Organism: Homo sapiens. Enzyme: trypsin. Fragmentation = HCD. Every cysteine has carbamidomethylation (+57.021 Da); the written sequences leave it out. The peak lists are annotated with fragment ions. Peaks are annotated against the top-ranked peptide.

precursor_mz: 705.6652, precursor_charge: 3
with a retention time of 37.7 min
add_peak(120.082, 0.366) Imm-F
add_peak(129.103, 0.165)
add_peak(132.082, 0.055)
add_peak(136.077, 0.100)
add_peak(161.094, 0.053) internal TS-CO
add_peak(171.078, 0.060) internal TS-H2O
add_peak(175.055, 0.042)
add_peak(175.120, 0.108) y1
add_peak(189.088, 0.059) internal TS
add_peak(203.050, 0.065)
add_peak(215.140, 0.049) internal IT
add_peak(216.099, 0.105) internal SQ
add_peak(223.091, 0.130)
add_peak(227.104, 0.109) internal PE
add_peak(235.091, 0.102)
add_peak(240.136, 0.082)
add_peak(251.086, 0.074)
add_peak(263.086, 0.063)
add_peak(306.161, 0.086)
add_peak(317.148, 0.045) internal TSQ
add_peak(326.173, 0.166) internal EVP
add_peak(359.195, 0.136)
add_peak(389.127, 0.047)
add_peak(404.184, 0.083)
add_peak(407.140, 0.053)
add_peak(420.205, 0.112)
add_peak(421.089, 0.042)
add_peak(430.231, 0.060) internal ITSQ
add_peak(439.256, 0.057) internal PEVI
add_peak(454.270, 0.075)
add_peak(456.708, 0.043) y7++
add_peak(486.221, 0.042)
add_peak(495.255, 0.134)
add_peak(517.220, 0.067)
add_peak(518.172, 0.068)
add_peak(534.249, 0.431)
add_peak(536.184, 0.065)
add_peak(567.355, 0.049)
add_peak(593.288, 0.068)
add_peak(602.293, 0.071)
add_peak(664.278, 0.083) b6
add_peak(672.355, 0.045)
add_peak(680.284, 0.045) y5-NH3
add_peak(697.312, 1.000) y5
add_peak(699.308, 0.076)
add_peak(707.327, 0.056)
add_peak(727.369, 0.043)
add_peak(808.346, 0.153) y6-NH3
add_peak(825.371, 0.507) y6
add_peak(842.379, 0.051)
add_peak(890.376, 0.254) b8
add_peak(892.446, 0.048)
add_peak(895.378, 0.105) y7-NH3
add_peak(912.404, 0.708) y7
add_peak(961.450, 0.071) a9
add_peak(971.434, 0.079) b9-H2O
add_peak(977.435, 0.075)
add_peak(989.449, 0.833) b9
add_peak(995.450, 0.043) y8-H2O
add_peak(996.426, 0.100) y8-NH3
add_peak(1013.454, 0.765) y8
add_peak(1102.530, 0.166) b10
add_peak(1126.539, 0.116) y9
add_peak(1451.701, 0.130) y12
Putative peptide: FCGAEVPEVITSQFNNM[+15.9949]R (0.90)
Theoretical neutral mass: 2113.9561 Da | Error: +8.3 ppm | Cleavages seen: 8 of 17 | Measured neutral mass: 2113.974 Da | Order not fixed by the main ion series: F1-V6, P7-E8, F14-M17